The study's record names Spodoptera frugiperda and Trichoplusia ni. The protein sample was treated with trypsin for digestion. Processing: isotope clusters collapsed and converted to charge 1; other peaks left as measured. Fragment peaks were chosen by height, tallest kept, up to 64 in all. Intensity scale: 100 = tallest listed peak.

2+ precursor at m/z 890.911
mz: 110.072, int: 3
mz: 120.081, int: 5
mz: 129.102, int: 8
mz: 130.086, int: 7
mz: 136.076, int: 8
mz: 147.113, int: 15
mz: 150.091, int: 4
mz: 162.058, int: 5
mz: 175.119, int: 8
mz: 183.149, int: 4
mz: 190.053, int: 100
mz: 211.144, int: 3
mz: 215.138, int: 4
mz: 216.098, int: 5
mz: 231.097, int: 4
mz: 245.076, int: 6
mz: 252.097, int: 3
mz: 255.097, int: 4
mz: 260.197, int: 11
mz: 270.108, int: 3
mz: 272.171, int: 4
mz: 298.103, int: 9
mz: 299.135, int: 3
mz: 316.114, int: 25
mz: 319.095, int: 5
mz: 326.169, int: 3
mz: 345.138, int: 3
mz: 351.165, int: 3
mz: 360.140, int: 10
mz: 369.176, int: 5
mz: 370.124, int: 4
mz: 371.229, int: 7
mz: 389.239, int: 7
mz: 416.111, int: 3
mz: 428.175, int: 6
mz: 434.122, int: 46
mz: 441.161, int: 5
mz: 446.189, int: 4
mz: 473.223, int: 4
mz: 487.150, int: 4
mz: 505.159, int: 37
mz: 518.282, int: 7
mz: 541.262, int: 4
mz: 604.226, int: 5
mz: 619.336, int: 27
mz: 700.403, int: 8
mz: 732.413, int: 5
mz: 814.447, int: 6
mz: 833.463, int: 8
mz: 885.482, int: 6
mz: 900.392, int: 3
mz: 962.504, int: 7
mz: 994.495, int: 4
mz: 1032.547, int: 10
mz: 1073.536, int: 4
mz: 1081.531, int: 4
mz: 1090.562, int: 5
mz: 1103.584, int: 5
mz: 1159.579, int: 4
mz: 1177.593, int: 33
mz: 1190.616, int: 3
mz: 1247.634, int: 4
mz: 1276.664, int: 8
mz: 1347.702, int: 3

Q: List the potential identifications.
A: {"(+42.01)-M(+15.99)EDAVSQETITEEIK": "secure"}

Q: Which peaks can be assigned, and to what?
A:
190.053,b1
434.122,b3
505.159,b4
1177.593,y10
316.114,internal EDA
147.113,y1
260.197,y2
360.140,internal TEE
298.103,internal EDA-H2O
1276.664,y11
129.102,y1-H2O
833.463,y7
371.229,y3-H2O
518.282,y4
962.504,y8
130.086,y1-NH3
389.239,y3
245.076,internal ED
604.226,b5
319.095,b2
441.161,b4-CH4SO
162.058,a1
216.098,internal SQ
732.413,y6
1090.562,y9
1159.579,y10-H2O
370.124,b3-CH4SO
446.189,internal SQET
255.097,b2-CH4SO
231.097,internal ET
487.150,b4-H2O
1073.536,y9-NH3
215.138,internal TI
473.223,internal ITEE
416.111,b3-H2O
1347.702,y12
345.138,internal SQE

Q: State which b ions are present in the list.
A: b1, b2, b3, b4 and b5.

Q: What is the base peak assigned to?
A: m/z 190.053 is b1: the first residue (M), charge 1+.

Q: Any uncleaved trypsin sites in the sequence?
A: Count: 0.